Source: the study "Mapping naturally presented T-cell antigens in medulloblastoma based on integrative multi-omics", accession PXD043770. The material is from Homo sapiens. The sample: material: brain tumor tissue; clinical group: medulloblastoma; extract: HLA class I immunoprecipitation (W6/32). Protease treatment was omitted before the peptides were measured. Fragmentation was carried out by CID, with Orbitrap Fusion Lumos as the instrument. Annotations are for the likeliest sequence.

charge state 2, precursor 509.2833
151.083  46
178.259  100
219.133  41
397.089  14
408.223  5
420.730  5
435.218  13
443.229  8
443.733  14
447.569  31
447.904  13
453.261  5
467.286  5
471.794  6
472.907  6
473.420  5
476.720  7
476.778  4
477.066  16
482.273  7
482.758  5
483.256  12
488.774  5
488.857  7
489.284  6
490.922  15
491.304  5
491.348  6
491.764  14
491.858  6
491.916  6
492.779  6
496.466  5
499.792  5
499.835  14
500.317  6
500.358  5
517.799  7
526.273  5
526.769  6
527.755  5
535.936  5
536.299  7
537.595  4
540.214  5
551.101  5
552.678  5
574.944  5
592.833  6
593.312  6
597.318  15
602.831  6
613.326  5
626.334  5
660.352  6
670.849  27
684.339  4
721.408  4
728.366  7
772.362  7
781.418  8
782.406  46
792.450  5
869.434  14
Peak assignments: y2 = 219.133 | y6 = 593.312 | y7 = 721.408 | y8 = 792.450 | b6 = 613.326 | b9(2+) = 443.733 | b4-17 = 408.223 | b8-18 = 781.418 | b8-17 = 782.406 | b9-17 = 869.434 | b9-17(2+) = 435.218
Peptide matches:
  QPAKTSSVSL, 99%
PTMs: none
Molecular formula: C43H76N12O16
Intensity explained: 23%
Protein's organism: Homo sapiens
Neutral mass: 1016.552 Da
Stretches of unproven order: Q1-P2, T5-S6, S7-V8